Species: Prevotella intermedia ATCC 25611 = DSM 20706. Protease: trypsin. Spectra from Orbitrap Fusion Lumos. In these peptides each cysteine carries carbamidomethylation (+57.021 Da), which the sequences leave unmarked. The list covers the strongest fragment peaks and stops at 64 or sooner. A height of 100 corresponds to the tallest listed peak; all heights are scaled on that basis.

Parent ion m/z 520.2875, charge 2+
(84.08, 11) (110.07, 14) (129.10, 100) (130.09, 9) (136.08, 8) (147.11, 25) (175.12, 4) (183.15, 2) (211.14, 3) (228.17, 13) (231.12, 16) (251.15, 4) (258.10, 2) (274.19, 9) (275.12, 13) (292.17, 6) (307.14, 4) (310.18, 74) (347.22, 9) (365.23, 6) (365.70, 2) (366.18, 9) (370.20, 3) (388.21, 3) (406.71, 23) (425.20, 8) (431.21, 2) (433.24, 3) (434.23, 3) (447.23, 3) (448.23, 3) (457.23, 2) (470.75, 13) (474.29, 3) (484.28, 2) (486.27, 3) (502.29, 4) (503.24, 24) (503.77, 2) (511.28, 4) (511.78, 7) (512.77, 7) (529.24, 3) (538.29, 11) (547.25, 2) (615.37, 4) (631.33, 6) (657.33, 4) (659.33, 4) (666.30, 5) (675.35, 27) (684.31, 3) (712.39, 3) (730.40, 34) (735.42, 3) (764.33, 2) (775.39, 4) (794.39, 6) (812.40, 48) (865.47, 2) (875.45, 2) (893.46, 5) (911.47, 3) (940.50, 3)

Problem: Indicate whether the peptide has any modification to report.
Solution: Negative.

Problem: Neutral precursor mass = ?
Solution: From (m/z − 1.00728) × 2 we get 1038.560 Da.

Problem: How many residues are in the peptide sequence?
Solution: Its length is 8 residues.

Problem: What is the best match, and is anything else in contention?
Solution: VKHHLDYK 0.99

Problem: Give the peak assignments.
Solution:
- 84.08: immonium K-NH3
- 110.07: immonium H
- 129.10: y1-H2O
- 130.09: y1-NH3
- 136.08: immonium Y
- 147.11: y1
- 211.14: b2-NH3
- 228.17: b2
- 251.15: int HL
- 275.12: int HH
- 292.17: y2-H2O
- 310.18: y2
- 347.22: b3-H2O
- 365.23: b3
- 365.70: b6²⁺
- 366.18: int HLD
- 388.21: int HHL
- 406.71: y6²⁺
- 425.20: y3
- 447.23: b7²⁺
- 470.75: y7²⁺
- 474.29: a4
- 484.28: b4-H2O
- 502.29: b4
- 503.24: int HHLD
- 511.28: parent-H2O²⁺
- 529.24: int HLDY
- 538.29: y4
- 615.37: b5
- 657.33: y5-H2O
- 675.35: y5
- 712.39: b6-H2O
- 730.40: b6
- 794.39: y6-H2O
- 812.40: y6
- 865.47: a7
- 875.45: b7-H2O
- 893.46: b7
- 940.50: y7

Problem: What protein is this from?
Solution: Hemin-binding protein (CTM58_06610, A0A2M8TV65), residues 373 to 380 (not unique: other genes encoding it, 13).

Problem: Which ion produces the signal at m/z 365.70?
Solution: m/z 365.70 is b6²⁺: the first 6 residues (VKHHLD), charge 2+.

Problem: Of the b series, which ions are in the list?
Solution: b2, b3, b4, b5, b6 and b7.

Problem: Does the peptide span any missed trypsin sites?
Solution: The peptide has 1, after K2.